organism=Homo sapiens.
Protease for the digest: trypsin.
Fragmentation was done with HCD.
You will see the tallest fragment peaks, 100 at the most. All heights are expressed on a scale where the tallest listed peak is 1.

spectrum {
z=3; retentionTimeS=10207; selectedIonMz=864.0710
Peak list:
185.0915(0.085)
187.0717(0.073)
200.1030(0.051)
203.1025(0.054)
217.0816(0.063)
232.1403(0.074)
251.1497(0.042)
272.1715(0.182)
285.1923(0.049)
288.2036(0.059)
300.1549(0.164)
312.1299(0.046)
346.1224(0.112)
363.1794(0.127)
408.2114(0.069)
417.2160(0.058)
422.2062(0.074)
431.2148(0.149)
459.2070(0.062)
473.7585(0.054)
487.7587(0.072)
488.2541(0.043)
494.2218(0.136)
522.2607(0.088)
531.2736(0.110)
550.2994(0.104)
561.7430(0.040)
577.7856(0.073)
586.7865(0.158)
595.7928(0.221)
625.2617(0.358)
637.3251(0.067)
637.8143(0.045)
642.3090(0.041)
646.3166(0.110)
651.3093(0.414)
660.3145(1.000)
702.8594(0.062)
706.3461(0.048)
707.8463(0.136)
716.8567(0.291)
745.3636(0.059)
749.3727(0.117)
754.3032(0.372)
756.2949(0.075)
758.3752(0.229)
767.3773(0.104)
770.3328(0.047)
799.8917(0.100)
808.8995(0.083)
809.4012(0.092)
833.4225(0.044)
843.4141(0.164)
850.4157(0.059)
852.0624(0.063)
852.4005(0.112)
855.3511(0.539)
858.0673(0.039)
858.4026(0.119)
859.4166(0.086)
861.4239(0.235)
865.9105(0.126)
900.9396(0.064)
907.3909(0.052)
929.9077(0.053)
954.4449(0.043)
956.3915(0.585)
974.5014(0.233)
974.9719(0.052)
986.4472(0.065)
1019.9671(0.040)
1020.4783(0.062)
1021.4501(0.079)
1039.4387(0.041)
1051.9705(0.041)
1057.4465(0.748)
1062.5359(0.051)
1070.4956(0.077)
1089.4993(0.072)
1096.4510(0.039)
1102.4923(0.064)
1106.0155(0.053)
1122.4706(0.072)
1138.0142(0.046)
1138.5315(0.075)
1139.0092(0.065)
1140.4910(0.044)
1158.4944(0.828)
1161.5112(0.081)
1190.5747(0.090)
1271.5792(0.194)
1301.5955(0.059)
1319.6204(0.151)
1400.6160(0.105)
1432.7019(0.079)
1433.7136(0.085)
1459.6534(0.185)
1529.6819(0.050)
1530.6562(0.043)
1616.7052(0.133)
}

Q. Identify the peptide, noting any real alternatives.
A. EGLLHSSHISEELTTTTEMMMGR
Reliability: 99%

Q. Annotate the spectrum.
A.
mz,ion
232.1403,y2 +GR
363.1794,y3 +M
494.2218,y4 +M
625.2617,y5 +M
754.3032,y6 +E
855.3511,y7 +T
956.3915,y8 +T
1057.4465,y9 +T
1158.4944,y10 +T
1271.5792,y11 +L
1400.6160,y12 +E
1529.6819,y13 +E
1616.7052,y14 +S
1089.4993,y19^2
187.0717,b2 +EG
300.1549,b3 +L
550.2994,b5 +LH
637.3251,b6 +S
861.4239,b8 +SH
431.2148,b8^2
974.5014,b9 +I
487.7587,b9^2
531.2736,b10^2 +S
1190.5747,b11 +E
595.7928,b11^2
1319.6204,b12 +E
660.3145,b12^2
1432.7019,b13 +L
716.8567,b13^2
767.3773,b14^2 +T
1039.4387,y9-H2O
1140.4910,y10-H2O
706.3461,b7-H2O
843.4141,b8-H2O
422.2062,b8-H2O^2
522.2607,b10-H2O^2
586.7865,b11-H2O^2
1301.5955,b12-H2O
651.3093,b12-H2O^2
707.8463,b13-H2O^2
758.3752,b14-H2O^2
808.8995,b15-H2O^2
859.4166,b16-H2O^2
833.4225,a8
858.0673,p-H2O^3
858.4026,p-NH3^3
185.0915,int. TT-H2O
203.1025,int. TT
217.0816,int. SE
251.1497,int. LH
312.1299,int. HSS
346.1224,int. SEE
459.2070,int. ISEE
809.4012,b15-H2O^2+i
1433.7136,b13+i